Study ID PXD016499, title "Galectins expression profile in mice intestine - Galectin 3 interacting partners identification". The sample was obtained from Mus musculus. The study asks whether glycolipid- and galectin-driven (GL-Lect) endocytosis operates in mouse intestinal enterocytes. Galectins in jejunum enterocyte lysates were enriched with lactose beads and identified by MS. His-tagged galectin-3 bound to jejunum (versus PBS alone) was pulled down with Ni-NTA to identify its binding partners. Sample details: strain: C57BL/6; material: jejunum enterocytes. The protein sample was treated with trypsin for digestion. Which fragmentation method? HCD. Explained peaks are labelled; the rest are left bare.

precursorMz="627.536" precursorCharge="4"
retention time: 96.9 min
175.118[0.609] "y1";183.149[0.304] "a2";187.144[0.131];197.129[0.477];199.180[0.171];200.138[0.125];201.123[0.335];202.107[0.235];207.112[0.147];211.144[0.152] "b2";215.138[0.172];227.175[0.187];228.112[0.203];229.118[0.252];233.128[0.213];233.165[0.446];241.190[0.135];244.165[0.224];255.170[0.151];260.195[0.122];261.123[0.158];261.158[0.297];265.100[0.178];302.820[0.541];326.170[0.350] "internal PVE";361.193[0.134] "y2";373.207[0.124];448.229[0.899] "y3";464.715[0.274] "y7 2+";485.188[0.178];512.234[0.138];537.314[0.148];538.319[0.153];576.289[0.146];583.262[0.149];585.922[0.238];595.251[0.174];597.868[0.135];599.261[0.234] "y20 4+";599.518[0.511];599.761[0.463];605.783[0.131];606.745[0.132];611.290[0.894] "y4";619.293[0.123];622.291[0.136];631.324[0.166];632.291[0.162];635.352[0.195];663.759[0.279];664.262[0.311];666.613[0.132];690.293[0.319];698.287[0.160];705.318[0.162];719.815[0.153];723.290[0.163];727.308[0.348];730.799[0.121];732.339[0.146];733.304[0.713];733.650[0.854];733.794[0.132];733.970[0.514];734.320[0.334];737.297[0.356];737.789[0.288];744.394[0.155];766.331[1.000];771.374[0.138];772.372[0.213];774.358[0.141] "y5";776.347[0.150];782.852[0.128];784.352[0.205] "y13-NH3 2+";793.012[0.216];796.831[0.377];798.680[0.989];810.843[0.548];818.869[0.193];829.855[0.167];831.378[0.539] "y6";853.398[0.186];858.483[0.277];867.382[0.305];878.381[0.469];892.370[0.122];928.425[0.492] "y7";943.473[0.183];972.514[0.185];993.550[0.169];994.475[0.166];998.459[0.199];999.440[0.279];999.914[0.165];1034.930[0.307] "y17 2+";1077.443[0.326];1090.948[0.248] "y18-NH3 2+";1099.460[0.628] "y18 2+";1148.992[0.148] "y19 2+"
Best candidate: IPVEADFLYAYSTAPGYYSWR + a calcium ion in place of two protons (+37.947 Da) (site open) 90%
Source protein: Caspase-3 (Casp3, P70677)
Taxon: Mus musculus
Observed mass: 2506.115 Da